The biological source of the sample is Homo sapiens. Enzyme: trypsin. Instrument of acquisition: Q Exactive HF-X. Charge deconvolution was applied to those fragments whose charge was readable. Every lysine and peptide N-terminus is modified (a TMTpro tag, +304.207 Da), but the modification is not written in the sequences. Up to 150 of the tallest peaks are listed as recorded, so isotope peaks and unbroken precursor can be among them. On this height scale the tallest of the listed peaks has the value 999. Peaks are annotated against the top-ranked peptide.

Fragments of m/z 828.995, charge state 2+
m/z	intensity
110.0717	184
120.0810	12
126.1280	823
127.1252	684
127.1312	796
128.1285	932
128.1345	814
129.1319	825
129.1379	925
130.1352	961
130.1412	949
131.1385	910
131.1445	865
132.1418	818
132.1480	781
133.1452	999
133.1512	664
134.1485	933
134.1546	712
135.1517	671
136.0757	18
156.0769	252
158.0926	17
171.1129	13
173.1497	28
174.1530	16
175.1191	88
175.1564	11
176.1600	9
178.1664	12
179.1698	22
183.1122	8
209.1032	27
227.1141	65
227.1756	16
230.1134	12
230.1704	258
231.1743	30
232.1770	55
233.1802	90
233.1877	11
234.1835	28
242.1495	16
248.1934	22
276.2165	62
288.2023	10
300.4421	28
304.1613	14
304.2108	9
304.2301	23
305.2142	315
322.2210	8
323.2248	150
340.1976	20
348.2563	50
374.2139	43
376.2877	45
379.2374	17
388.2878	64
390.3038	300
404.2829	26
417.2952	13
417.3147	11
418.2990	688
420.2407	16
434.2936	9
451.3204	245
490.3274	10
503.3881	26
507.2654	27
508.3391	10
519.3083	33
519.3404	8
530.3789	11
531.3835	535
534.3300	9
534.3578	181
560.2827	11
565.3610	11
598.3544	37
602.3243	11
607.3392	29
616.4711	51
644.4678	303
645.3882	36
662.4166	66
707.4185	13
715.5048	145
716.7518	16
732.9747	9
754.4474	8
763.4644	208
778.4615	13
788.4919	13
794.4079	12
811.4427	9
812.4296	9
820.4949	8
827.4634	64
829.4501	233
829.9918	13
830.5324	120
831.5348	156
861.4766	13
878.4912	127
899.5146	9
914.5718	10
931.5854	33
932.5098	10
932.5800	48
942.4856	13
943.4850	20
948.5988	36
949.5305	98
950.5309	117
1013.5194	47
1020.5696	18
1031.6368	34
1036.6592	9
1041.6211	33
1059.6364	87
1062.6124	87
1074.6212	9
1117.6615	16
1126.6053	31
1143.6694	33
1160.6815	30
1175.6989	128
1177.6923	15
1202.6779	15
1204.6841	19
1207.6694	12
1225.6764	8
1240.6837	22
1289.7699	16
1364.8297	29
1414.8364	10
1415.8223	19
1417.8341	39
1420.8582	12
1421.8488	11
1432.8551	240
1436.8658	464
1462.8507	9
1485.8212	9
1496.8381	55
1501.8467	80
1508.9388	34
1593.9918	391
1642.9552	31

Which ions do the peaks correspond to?
451.3204 is y(1) | 598.3544 is y(2) | 942.4856 is y(5) | 1013.5194 is y(6) | 507.2654 is y(6)^2 | 1126.6053 is y(7) | 418.2990 is b(1) | 531.3835 is b(2) | 644.4678 is b(3) | 715.5048 is b(4) | 931.5854 is b(6) | 1059.6364 is b(7) | 434.2936 is y(1)-NH3 | 534.3578 is y(2)-CH4SO | 662.4166 is y(3)-CH4SO | 763.4644 is y(4)-CH4SO | 878.4912 is y(5)-CH4SO | 949.5305 is y(6)-CH4SO | 1062.6124 is y(7)-CH4SO | 1175.6989 is y(8)-CH4SO | 1041.6211 is b(7)-H2O | 390.3038 is a(1) | 503.3881 is a(2) | 616.4711 is a(3) | 1031.6368 is a(7) | 305.2142 is tag ion | 126.1280 is reporter ion | 127.1252 is reporter ion | 127.1312 is reporter ion | 128.1285 is reporter ion | 128.1345 is reporter ion | 129.1319 is reporter ion | 129.1379 is reporter ion | 130.1352 is reporter ion | 130.1412 is reporter ion | 131.1385 is reporter ion | 131.1445 is reporter ion | 132.1418 is reporter ion | 132.1480 is reporter ion | 133.1452 is reporter ion | 133.1512 is reporter ion | 134.1485 is reporter ion | 134.1546 is reporter ion | 135.1517 is reporter ion | 950.5309 is y(6)-CH4SO M+1

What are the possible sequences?
ILIADTQM[Oxidation]K
Conf.: 99%

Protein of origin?
Titin (TTN, Q8WZ42), residues 26566 to 26574.